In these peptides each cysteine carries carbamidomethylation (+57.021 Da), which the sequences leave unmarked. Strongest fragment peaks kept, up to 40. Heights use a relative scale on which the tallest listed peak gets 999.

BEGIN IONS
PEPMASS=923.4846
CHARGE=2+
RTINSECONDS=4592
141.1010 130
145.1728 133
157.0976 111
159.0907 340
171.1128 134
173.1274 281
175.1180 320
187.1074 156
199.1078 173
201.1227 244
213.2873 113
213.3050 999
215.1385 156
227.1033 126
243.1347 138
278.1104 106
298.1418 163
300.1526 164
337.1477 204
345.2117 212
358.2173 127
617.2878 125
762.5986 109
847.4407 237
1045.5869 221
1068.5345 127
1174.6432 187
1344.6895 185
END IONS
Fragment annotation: y(3) +PTK = 345.2117, y(7) = 847.4407, y(9) +VV = 1045.5869, y(12) +GIE = 1344.6895, b(3) +DAI = 300.1526, W immonium = 159.0907
Ranked matches: {"DAITTGIEVVWTNTPTK": "90%"}
Backbone bonds with an ion: 5 of 16; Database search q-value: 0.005

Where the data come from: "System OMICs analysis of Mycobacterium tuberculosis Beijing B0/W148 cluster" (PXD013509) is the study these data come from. Derived from Mycobacterium tuberculosis. The sample: material: cells; medium: Middlebrook 7H9 with OADC; extract: whole-cell lysate, in-gel trypsin digest. Proteolysis was carried out with trypsin. Mass spectrometer used: Q Exactive.